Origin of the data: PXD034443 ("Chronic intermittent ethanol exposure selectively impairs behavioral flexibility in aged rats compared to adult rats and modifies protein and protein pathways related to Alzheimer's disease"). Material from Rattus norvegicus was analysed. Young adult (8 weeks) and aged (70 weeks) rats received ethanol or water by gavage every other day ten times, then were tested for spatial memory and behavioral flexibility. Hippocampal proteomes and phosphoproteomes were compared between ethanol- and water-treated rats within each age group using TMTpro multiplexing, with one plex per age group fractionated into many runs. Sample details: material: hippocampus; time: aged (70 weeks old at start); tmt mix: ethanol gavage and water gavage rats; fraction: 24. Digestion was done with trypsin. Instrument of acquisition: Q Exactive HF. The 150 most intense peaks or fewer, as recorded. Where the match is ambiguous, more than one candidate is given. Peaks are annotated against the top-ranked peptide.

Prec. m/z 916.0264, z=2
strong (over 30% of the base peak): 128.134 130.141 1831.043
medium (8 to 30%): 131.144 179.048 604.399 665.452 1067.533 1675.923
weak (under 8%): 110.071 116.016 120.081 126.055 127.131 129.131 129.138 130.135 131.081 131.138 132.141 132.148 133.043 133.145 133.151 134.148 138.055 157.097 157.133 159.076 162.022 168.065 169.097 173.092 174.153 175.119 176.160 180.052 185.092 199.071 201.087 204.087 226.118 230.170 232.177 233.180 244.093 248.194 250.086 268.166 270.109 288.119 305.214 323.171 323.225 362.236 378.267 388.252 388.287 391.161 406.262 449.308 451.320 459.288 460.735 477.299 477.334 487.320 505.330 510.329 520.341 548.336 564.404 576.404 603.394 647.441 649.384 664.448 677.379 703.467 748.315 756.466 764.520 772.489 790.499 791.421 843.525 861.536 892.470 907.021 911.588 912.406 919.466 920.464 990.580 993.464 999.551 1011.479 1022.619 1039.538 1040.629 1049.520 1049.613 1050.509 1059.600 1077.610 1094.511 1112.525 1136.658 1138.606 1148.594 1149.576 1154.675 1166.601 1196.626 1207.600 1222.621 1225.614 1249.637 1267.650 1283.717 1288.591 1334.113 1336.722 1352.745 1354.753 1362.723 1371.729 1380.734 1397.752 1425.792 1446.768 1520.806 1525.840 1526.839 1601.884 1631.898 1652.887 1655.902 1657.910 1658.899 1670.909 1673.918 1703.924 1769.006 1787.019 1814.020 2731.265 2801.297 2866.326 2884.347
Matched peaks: 451.32 -> y1 +K(+304.21), 564.40 -> y2 +L, 665.45 -> y3 +T, 764.52 -> y4 +V, 911.59 -> y5 +F, 1040.63 -> y6 +E, 1154.68 -> y7 +N, 1283.72 -> y8 +E, 1354.75 -> y9 +A, 1425.79 -> y10 +A, 406.26 -> b1 +(+304.21)-T, 477.30 -> b2 +A, 548.34 -> b3 +A, 677.38 -> b4 +E, 791.42 -> b5 +N, 920.46 -> b6 +E, 1067.53 -> b7 +F, 1166.60 -> b8 +V, 1267.65 -> b9 +T, 1380.73 -> b10 +L, 647.44 -> y3-H2O, 1022.62 -> y6-H2O, 1136.66 -> y7-H2O, 459.29 -> b2-H2O, 1049.52 -> b7-H2O, 1050.51 -> b7-NH3, 1148.59 -> b8-H2O, 1149.58 -> b8-NH3, 1249.64 -> b9-H2O, 1362.72 -> b10-H2O, 378.27 -> a1, 449.31 -> a2, 520.34 -> a3, 649.38 -> a4, 892.47 -> a6, 1039.54 -> a7, 1138.61 -> a8, 1352.75 -> a10, 907.02 -> precursor-H2O++, 1831.04 -> precursor, 391.16 -> NEF internal, 120.08 -> immonium F, 305.21 -> cleaved tag, 127.13 -> reporter ion, 128.13 -> reporter ion, 129.13 -> reporter ion, 129.14 -> reporter ion, 130.14 -> reporter ion, 130.14 -> reporter ion, 131.14 -> reporter ion, 131.14 -> reporter ion, 132.14 -> reporter ion, 132.15 -> reporter ion, 133.15 -> reporter ion, 133.15 -> reporter ion, 134.15 -> reporter ion
Top candidate: (+304.21)-TAAENEFVTLK(+304.21) [99%]
Modifications: a TMTpro tag on the N-terminus and a TMTpro tag on K11 | Formula: C70[13C]14H137N15[15N]4O25 | Theoretical neutral mass: 1830.0384 Da | Precursor mass error: -0.1 ppm | Cleavages seen: 10 of 10 | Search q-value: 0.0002 | Precursor neutral mass: 1830.038 Da